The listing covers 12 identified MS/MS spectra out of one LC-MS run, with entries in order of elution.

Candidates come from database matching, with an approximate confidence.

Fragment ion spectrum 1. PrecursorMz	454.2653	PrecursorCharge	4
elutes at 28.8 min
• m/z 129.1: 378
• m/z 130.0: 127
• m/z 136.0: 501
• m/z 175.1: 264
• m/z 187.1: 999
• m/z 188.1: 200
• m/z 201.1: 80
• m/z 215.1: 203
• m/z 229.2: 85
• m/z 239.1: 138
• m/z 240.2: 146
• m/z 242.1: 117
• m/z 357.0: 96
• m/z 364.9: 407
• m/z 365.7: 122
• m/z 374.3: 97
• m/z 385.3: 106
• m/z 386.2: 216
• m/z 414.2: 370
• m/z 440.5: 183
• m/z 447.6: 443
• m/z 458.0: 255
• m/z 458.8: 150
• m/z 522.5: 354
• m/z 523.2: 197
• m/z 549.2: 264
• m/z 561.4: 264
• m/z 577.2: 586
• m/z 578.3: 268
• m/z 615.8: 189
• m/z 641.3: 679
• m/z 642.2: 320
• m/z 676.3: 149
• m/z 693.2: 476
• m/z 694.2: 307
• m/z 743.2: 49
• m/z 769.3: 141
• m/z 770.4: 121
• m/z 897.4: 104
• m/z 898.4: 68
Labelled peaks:
  175.1 y1
  641.3 y6
  769.3 y7
  385.3 y7++
  897.4 y8
  414.2 b4
  577.2 b5
  676.3 b6
  523.2 b9++
  693.2 b12++
  129.1 a1
  549.2 a5
  136.0 imm Y
  578.3 b5 M+1
  642.2 y6 M+1
  898.4 y8 M+1
Hits: {"RASVYVQLQKPNAAIR": 0.99}
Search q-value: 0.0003; Order not shown by the fragments: R1-V4, Q7-L8, P11-N12, A13-I15

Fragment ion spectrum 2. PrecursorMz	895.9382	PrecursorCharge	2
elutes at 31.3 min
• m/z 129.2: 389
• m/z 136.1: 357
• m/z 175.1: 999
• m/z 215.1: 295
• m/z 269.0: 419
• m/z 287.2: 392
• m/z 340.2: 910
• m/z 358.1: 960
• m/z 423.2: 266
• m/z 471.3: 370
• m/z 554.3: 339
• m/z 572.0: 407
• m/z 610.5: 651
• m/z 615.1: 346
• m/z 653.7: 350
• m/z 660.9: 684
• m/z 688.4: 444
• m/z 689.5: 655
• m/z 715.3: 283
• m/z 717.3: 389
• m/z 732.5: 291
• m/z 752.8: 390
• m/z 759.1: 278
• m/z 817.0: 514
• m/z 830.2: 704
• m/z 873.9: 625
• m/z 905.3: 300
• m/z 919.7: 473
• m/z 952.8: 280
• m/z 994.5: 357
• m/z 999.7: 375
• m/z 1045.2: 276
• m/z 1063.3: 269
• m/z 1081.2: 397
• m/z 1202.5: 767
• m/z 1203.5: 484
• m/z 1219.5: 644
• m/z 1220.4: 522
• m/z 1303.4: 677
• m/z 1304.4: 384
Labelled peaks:
  175.1 y1
  994.5 y7
  1219.5 y9
  610.5 y9++
  660.9 y10++
  717.3 y11++
  752.8 y12++
  817.0 y14++
  287.2 b4
  358.1 b5
  471.3 b6
  269.0 b4-H2O
  340.2 b5-H2O
  554.3 b7-H2O
  1220.4 y9 M+1
Hits: {"SAAGAITPQEEEEFRR": 0.90}
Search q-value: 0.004; Order not shown by the fragments: S1-A2, A3-G4, P8-Q9, E10-R15

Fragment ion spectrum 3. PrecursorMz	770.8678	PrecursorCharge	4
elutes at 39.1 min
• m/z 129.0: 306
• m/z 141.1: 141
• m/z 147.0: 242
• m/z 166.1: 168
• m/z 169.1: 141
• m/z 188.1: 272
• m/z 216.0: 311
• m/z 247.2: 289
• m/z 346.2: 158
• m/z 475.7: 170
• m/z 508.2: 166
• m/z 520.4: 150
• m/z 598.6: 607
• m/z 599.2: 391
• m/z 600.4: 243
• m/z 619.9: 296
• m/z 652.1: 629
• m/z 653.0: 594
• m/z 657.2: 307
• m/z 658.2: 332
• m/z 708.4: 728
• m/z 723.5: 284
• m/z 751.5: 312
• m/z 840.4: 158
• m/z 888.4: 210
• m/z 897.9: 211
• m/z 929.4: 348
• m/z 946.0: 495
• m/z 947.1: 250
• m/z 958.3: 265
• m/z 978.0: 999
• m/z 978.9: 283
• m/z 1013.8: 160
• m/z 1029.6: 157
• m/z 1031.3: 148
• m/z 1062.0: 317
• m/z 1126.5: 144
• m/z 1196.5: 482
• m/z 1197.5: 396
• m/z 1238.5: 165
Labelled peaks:
  929.4 y15++
  619.9 y15+++
  978.0 y16++
  1013.8 y17++
  1062.0 y18++
  708.4 y18+++
  216.0 b2
  958.3 b9
  1126.5 b11
  188.1 a2
  346.2 a4
Hits: {"NTASQKEQAPAPPNNTEPHQLNDYLM[+15.9949]R": 0.90}
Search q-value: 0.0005; Order not shown by the fragments: N1-T2, A3-A9, P13-R27

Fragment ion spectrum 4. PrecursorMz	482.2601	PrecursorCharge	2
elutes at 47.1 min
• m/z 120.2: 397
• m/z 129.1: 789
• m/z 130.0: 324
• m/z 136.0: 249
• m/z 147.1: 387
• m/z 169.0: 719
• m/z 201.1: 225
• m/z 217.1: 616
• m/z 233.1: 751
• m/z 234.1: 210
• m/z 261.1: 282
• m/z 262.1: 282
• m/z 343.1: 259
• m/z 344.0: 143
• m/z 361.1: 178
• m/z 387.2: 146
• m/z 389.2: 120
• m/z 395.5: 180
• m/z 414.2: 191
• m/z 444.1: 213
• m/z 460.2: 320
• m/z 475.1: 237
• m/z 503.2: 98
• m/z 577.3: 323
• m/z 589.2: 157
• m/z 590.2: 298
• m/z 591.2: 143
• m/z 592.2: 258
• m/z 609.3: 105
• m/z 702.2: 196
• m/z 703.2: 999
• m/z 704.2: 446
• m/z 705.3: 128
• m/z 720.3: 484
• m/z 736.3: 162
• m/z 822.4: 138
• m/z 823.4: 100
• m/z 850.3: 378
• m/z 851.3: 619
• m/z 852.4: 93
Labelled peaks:
  147.1 y1
  262.1 y2
  361.1 y3
  475.1 y4
  590.2 y5
  703.2 y6
  850.3 y7
  261.1 b2
  702.2 b6
  129.1 y1-H2O
  233.1 a2
  343.1 y3-H2O or y6-H2O++
  120.2 imm F
  591.2 y5 M+1
  704.2 y6 M+1
Hits: {"IFLDNVDK": 0.99}
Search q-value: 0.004; Order not shown by the fragments: none

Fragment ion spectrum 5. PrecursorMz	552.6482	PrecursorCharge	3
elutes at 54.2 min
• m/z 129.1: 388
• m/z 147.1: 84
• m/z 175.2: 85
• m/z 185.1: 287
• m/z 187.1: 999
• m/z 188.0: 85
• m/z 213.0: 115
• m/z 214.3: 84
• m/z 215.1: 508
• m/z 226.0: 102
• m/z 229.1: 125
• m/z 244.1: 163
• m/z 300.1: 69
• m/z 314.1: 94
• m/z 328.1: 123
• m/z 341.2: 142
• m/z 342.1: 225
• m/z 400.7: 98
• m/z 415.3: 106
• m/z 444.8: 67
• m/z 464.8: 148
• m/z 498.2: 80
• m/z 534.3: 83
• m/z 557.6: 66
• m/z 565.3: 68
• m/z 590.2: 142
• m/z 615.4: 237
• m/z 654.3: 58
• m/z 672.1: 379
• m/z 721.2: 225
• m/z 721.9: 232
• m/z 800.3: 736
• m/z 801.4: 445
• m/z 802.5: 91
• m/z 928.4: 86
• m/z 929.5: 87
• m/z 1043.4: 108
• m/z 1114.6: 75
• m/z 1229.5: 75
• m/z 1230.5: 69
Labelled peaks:
  175.2 y1
  590.2 y5
  800.3 y7
  400.7 y7++
  928.4 y8
  464.8 y8++
  1043.4 y9
  1114.6 y10
  557.6 y10++
  1229.5 y11
  615.4 y11++
  672.1 y12++
  721.2 y13++
  215.1 b2
  314.1 b3
  534.3 b10++
  187.1 a2
  801.4 y7 M+1
  1230.5 y11 M+1
Hits: {"TLVIDADKPISSQLR": 0.99}
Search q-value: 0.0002; Order not shown by the fragments: T1-L2, P9-I10, S11-L14

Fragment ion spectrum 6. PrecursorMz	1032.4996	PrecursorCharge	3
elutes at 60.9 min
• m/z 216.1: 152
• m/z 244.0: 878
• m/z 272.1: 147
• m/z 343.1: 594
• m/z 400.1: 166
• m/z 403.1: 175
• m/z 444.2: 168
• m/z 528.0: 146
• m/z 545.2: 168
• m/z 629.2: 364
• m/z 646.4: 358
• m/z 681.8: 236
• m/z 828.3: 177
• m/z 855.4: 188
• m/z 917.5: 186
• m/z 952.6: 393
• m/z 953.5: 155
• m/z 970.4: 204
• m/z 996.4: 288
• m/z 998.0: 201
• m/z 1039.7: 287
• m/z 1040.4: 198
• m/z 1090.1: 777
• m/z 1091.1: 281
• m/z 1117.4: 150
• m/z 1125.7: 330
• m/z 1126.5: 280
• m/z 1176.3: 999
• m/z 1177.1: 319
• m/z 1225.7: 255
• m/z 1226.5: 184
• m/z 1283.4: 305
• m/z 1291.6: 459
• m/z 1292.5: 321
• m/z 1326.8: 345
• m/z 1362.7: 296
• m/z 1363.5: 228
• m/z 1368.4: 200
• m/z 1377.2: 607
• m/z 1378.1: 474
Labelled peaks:
  272.1 y2
  400.1 y3
  629.2 y5
  855.4 y7
  970.4 y8
  1291.6 y11
  646.4 y11++
  1362.7 y12
  681.8 y12++
  952.6 y18++
  996.4 y19++
  1039.7 y20++
  1090.1 y21++
  1125.7 y22++
  1176.3 y23++
  1225.7 y24++
  1283.4 y25++
  1326.8 y26++
  1377.2 y27++
  244.0 b2
  343.1 b3
  444.2 b4
  828.3 b8-H2O
  216.1 a2
  1292.5 y11 M+1
  1363.5 y12 M+1
Hits: {"NEVTSDVTATSSAGANLDAPSHDIITQQPR": 0.99}
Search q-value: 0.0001; Order not shown by the fragments: N1-E2, A13-D18, P20-H22, T26-Q27, P29-R30

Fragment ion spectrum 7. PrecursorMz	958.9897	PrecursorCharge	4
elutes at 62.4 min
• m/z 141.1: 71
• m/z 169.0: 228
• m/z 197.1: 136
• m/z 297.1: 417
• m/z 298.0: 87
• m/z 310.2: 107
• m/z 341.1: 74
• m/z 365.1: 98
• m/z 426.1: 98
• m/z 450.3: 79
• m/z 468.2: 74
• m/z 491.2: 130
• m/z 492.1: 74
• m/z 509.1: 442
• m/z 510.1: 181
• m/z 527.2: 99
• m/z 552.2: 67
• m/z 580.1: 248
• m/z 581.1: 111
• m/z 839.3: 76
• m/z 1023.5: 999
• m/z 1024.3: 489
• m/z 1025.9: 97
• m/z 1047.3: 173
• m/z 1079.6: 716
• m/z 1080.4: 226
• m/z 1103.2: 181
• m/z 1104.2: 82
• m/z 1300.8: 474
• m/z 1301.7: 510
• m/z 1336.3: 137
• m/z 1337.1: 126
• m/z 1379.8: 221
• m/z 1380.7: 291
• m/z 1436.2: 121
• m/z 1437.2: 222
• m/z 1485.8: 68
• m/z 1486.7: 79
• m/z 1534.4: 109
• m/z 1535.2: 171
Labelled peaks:
  839.3 y9
  1300.8 y26++
  1336.3 y27++
  1379.8 y28++
  1436.2 y29++
  1534.4 y31++
  1023.5 y31+++
  1047.3 y32+++
  1079.6 y33+++
  1103.2 y34+++
  169.0 b2
  297.1 b3
  426.1 b4
  527.2 b5
  509.1 b5-H2O
  141.1 a2
  510.1 b5-H2O M+1
Hits: {"[-17.0265]-QGQETAPAPVLSAPVLNKPKKPLGSGNTDDSFAGGSEGK": 0.90}
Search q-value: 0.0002; Order not shown by the fragments: Q1-G2, P9-V10, P14-D30, S31-K39

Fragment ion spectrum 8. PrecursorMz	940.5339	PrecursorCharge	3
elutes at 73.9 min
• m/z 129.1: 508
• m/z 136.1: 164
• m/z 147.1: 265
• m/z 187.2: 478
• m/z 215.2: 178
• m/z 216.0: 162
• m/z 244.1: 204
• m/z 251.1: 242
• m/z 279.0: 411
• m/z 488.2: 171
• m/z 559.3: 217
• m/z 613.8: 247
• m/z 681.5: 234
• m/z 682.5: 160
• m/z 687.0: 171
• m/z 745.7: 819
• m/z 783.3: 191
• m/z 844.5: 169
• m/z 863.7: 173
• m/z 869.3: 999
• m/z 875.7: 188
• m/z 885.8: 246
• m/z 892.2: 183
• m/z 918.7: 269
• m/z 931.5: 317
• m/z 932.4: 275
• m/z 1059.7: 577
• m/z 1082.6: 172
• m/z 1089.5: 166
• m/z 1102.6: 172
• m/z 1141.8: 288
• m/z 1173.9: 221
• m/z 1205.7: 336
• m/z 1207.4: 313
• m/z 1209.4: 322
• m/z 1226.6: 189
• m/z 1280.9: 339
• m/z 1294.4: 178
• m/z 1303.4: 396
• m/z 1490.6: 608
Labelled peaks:
  147.1 y1
  559.3 y5
  1089.5 y10
  1226.6 y11
  613.8 y11++
  1059.7 y19++
  1205.7 y21++
  1303.4 y23++
  869.3 y23+++
  215.2 b2
  1280.9 b23++
  892.2 b24+++
  129.1 y1-H2O
  1294.4 y23-H2O++
  187.2 a2
  136.1 imm Y
Hits: {"TLPVKYPLKEVIVIHQDSEALADIK": 0.90}
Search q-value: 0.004; Order not shown by the fragments: T1-L2, P3-V4, K5-Y6, P7-I14, Q16-A20, L21-D23

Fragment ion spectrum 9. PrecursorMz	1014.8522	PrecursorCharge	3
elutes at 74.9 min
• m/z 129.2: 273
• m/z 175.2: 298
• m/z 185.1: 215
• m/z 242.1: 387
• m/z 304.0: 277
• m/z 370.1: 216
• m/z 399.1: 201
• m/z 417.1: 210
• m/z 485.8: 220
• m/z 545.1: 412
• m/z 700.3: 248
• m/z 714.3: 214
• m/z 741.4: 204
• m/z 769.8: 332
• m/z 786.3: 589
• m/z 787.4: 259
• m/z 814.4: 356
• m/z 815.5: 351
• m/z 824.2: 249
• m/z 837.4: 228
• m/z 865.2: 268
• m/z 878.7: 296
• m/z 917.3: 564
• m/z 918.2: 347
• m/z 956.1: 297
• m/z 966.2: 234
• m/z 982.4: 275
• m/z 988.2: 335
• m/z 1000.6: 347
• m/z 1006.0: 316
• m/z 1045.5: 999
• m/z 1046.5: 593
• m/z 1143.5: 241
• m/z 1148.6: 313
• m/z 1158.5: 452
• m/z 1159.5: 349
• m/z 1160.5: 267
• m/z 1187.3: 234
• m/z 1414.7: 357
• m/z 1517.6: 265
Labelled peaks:
  175.2 y1
  304.0 y2
  417.1 y3
  545.1 y4
  786.3 y6
  917.3 y7
  1045.5 y8
  1158.5 y9
  1414.7 y11
  700.3 b7
  814.4 b8
  988.2 b10
  878.7 b18++
  399.1 y3-H2O
  485.8 b10-H2O++
  129.2 a1
  787.4 y6 M+1
  918.2 y7 M+1
  1046.5 y8 M+1
  1159.5 y9 M+1
Hits: {"RSTGGQLNSSGPSASQLQQLQMQLQLER": 0.90}
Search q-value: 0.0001; Order not shown by the fragments: R1-L7, G11-L17, Q23-L24

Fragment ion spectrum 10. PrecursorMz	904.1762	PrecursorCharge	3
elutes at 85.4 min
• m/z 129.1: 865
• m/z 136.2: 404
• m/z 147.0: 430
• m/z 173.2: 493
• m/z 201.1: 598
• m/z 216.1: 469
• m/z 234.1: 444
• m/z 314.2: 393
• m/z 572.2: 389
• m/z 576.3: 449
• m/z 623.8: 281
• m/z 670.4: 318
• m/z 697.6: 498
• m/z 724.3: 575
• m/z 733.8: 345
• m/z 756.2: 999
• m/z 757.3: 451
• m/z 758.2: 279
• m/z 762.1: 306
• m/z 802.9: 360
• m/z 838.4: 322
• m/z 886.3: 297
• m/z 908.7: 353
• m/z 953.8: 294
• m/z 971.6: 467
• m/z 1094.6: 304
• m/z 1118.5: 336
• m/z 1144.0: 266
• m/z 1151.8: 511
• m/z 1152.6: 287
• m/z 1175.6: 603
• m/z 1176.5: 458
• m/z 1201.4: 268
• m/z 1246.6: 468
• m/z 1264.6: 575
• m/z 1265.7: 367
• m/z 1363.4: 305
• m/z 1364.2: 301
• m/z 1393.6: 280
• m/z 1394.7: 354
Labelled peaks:
  147.0 y1
  234.1 y2
  572.2 y5
  756.2 y7
  971.6 y9
  1118.5 y10
  1175.6 y11
  1246.6 y12
  762.1 y22+++
  201.1 b2
  314.2 b3
  670.4 b6
  1094.6 b10
  1151.8 b11
  576.3 b11++
  1264.6 b12
  1393.6 b13
  697.6 b13++
  129.1 y1-H2O
  173.2 a2
  623.8 y12++ or b12-H2O++
  757.3 y7 M+1
  1176.5 y11 M+1
  1265.7 b12 M+1
Hits: {"SLLLSRPVLDGLEAAGFSKPSPIQSK": 0.99}
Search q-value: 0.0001; Order not shown by the fragments: S1-L2, S5-R6, P7-D10, S18-K19, P20-S21, P22-Q24

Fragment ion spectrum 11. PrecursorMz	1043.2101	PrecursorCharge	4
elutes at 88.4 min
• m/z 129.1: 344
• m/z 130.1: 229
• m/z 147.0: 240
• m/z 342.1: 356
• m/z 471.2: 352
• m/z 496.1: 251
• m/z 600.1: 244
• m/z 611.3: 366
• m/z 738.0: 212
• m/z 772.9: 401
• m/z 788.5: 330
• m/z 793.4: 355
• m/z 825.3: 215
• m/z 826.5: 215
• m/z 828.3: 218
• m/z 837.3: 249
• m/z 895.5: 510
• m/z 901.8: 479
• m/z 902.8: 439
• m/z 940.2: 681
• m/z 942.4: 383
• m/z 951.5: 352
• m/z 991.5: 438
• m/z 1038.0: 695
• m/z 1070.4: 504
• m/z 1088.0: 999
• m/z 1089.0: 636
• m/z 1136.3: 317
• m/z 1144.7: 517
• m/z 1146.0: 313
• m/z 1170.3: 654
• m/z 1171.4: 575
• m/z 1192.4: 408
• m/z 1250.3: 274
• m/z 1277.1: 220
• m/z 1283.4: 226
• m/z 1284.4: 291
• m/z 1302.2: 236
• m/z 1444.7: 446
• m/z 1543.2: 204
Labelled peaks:
  147.0 y1
  496.1 y4
  611.3 y5
  825.3 y7
  940.2 y8
  1170.3 y10
  1283.4 y11
  772.9 b13++
  837.3 b14++
  901.8 b15++
  951.5 b16++
  1088.0 b19++
  1144.7 b20++
  1250.3 b22++
  129.1 y1-H2O
  1171.4 y10 M+1
Hits: {"IFTEKHSDTQELDEEVSADLPDEEELTEDDVDDSFK": 0.90}
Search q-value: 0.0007; Order not shown by the fragments: I1-D13, S17-D19, P21-D22, T27-E28, D30-V31, D33-F35

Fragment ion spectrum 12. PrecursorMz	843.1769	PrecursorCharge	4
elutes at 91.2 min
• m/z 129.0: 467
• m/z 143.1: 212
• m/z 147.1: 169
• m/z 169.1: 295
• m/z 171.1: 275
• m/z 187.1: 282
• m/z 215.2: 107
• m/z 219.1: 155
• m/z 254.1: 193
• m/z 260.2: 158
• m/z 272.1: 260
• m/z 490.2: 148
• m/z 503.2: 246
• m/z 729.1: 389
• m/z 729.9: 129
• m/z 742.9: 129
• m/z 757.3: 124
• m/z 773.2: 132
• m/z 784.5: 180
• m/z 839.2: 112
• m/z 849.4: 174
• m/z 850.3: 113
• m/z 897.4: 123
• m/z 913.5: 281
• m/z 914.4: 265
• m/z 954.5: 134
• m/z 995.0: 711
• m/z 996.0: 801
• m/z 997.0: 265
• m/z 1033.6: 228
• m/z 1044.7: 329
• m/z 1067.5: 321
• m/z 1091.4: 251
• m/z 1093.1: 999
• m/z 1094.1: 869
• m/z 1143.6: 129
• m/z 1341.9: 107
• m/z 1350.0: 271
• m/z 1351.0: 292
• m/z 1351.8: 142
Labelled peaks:
  147.1 y1
  260.2 y2
  490.2 y4
  1033.6 y9
  849.4 y14++
  913.5 y15++
  995.0 y16++
  1044.7 y17++
  1093.1 y18++
  729.1 y18+++
  1143.6 y19++
  1350.0 y23++
  996.0 y26+++
  171.1 b2
  272.1 b3
  773.2 b15++
  129.0 y1-H2O
  254.1 b3-H2O
  143.1 a2
  1067.5 y28+++ or b11-NH3
Hits: {"VATIGTKPDSNTPVYQESYERMEALVTELK": 0.99}
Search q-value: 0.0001; Order not shown by the fragments: V1-A2, G5-K7, P8-N11, E17-R21, M22-V26, T27-E28

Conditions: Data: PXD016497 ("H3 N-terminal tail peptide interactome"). Sample origin: Xenopus laevis. The sample: material: egg extract; extract: biotinylated H3.3 N-terminal tail peptide pull-down, streptavidin beads. Cleaved with trypsin. Fragmentation by HCD; spectra measured on Orbitrap Fusion. Fragment masses are of low resolution, good to about 0.5 m/z.